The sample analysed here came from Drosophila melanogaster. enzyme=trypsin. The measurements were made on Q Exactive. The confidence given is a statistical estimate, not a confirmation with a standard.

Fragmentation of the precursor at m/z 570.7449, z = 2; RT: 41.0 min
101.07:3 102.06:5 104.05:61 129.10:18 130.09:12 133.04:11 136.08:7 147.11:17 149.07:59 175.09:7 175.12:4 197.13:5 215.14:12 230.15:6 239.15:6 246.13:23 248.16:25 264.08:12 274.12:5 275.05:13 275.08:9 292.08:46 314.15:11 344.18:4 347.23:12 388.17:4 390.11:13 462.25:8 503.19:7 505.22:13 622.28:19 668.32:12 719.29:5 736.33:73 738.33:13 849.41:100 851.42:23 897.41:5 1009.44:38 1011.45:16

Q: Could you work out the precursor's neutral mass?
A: Computed: 1139.475 Da. Method: (m/z − 1.00728) × 2.

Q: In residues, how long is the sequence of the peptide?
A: Residues: 9.

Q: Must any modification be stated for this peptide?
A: Yes, the following: carbamidomethylation on C2 and carbamidomethylation on C5.

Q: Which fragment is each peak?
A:
- y1 +K, 147.11
- y2 +T, 248.16
- y3 +V, 347.23
- y4 +D, 462.25
- y5 +C[Carbamidomethyl], 622.28
- y6 +N, 736.33
- y7 +L, 849.41
- y8 +C[Carbamidomethyl], 1009.44
- y8²⁺, 505.22
- b2 +MC[Carbamidomethyl], 292.08
- y1-H2O, 129.10
- y1-NH3, 130.09
- y2-H2O, 230.15
- a2, 264.08
- C[Carbamidomethyl]L-CO internal, 246.13
- C[Carbamidomethyl]L internal, 274.12
- NC[Carbamidomethyl] internal, 275.08
- C[Carbamidomethyl]LN internal, 388.17
- NC[Carbamidomethyl]D internal, 390.11
- LNC[Carbamidomethyl]D internal, 503.19
- imm. M, 104.05
- imm. C(cam), 133.04

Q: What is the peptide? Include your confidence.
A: MC[Carbamidomethyl]LNC[Carbamidomethyl]DVTK
Confidence: 0.99
Next best: n/a

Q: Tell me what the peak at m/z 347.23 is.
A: m/z 347.23 represents y3, namely the last 3 residues (VTK), charge 1+.